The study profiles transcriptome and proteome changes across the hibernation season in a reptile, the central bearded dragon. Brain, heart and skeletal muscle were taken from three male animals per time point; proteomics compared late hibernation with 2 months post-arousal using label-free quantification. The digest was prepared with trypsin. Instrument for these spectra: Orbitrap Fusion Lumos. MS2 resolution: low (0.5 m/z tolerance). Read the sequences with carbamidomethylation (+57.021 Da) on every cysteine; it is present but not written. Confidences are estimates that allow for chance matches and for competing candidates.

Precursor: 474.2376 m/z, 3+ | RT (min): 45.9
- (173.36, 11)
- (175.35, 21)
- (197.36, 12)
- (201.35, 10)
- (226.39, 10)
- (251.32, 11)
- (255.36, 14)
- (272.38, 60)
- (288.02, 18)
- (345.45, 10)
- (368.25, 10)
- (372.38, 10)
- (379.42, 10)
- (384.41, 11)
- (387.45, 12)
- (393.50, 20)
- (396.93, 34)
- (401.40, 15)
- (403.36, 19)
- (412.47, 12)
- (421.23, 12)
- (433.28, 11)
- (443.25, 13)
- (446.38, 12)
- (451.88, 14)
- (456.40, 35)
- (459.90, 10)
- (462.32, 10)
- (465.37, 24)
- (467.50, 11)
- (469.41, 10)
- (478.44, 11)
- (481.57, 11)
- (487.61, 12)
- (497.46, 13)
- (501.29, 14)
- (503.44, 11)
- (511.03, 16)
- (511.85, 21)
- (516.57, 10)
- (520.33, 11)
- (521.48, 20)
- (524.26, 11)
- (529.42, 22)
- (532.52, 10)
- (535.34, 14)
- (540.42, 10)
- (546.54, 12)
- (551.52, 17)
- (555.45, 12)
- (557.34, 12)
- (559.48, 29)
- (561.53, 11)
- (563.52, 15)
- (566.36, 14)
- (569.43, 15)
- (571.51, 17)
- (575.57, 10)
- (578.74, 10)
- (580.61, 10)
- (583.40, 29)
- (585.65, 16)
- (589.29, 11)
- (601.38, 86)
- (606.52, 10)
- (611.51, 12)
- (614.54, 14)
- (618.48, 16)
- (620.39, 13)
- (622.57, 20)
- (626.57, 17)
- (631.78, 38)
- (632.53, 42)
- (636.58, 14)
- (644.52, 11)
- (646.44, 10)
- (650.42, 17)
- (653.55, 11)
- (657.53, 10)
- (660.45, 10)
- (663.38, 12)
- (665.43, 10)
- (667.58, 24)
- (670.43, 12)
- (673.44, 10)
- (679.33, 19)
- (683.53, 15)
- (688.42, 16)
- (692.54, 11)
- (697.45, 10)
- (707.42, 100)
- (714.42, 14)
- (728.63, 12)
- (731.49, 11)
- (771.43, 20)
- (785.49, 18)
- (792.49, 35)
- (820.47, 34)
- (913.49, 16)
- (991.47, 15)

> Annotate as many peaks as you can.
y_2+ 272.38, y_5+ 601.38, y_6+ 714.42, y_7+ 771.43, y_8++ 451.88, y_11++ 631.78, y_12++ 667.58, b_6+ 650.42, b_7+ 707.42, b_8+ 820.47, b_10++ 511.03, b_11++ 575.57, y_5-H2O+ 583.40, b_5-H2O+ 501.29

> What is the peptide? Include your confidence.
{"SAGRFMGIEAEPR": "99%"}

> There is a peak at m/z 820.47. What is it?
The signal at m/z 820.47 is annotated b_8+: the first 8 residues (SAGRFMGI), charge 1+.

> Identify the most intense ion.
At m/z 707.42 the ion is b_7+, which denotes the first 7 residues (SAGRFMG), charge 1+.